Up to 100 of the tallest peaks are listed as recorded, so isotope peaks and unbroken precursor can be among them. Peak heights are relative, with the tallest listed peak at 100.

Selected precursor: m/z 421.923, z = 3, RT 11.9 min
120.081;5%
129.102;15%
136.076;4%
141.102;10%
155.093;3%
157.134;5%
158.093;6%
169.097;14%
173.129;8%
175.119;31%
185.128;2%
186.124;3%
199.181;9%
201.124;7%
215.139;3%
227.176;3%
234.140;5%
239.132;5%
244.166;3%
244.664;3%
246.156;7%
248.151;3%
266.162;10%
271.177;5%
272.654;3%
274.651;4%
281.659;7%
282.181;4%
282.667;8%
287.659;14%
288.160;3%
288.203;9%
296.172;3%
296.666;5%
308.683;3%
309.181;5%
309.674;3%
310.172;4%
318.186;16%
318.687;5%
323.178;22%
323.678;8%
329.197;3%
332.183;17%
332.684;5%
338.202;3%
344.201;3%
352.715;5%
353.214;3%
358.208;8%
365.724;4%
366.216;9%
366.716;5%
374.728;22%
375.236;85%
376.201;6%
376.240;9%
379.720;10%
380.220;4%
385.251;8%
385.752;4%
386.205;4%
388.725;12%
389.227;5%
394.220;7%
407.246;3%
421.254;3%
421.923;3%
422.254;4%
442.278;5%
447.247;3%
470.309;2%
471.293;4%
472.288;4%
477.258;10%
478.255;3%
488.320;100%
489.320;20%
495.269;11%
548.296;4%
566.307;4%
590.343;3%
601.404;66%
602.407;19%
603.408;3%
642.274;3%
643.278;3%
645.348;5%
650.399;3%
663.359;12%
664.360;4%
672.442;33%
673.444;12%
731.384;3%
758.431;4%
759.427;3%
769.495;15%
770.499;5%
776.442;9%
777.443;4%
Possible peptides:
1. HKQTPALISLR | 0.99
Monoisotopic mass: 1262.7459 Da
Explained intensity: 76%
Bond coverage: 10 of 10
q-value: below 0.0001
Protein match: Aldo-keto reductase family 1, member C-like (Akr1cl, Q3UXL1)
Location: 247-257
Assignments: 175.12 (y1), 288.20 (y2), 375.24 (y3), 488.32 (y4), 244.66 (y4²⁺), 601.40 (y5), 672.44 (y6), 769.50 (y7), 385.25 (y7²⁺), 376.24 (y10³⁺), 266.16 (b2), 394.22 (b3), 495.27 (b4), 296.67 (b5²⁺), 663.36 (b6), 332.18 (b6²⁺), 776.44 (b7), 388.73 (b7²⁺), 158.09 (y1-NH3), 271.18 (y2-NH3), 358.21 (y3-NH3), 470.31 (y4-H2O), 471.29 (y4-NH3), 248.15 (b2-H2O), 477.26 (b4-H2O), 239.13 (b4-H2O²⁺), 287.66 (b5-H2O²⁺), 645.35 (b6-H2O), 323.18 (b6-H2O²⁺), 758.43 (b7-H2O), 379.72 (b7-H2O²⁺), 421.92 (precursor³⁺), 141.10 (int(PA-CO)), 157.13 (int(AL-CO)), 169.10 (int(PA)), 173.13 (int(IS-CO)), 185.13 (int(AL)), 199.18 (int(LI-CO)), 201.12 (int(IS)), 227.18 (int(LI)), 282.18 (int(PAL)), 288.16 (b5-H2O²⁺ iso1), 323.68 (b6-H2O²⁺ iso1), 332.68 (b6²⁺ iso1), 380.22 (b7-H2O²⁺ iso1), 385.75 (y7²⁺ iso1), 389.23 (b7²⁺ iso1), 422.25 (precursor³⁺ iso1), 489.32 (y4 iso1), 602.41 (y5 iso1), 603.41 (y5 iso2), 664.36 (b6 iso1), 673.44 (y6 iso1), 770.50 (y7 iso1), 777.44 (b7 iso1)

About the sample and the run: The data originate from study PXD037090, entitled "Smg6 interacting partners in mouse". The biological material was derived from Mus musculus. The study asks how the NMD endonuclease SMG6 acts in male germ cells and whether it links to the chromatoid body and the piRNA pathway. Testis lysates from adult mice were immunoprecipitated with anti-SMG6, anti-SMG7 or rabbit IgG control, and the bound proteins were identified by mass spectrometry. Protein cleavage by trypsin. Spectra were acquired by HCD fragmentation; the instrument was LTQ Orbitrap Elite.